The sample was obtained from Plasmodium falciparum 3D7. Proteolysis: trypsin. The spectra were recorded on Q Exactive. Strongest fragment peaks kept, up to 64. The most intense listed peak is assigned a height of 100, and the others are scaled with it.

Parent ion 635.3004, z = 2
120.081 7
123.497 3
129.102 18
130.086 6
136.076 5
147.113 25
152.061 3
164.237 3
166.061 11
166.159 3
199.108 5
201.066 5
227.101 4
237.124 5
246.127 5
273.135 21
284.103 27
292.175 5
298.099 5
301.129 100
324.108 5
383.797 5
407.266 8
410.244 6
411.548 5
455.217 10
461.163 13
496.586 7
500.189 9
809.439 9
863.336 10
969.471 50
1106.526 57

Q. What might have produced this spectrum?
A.
#1 YHC(+57.02)ISSDFLK 0.99

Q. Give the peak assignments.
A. y(1) = 147.11, y(3) = 407.27, y(7) = 809.44, y(8) = 969.47, y(9) = 1106.53, b(2) = 301.13, b(3) = 461.16, b(7) = 863.34, y(1)-18 = 129.10, y(1)-17 = 130.09, a(2) = 273.14, internal-HC(+57.02) = 298.10, imm. F = 120.08, imm. Y = 136.08

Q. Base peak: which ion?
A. Assignment for m/z 301.129: b(2), i.e. the first 2 residues (YH), charge 1+.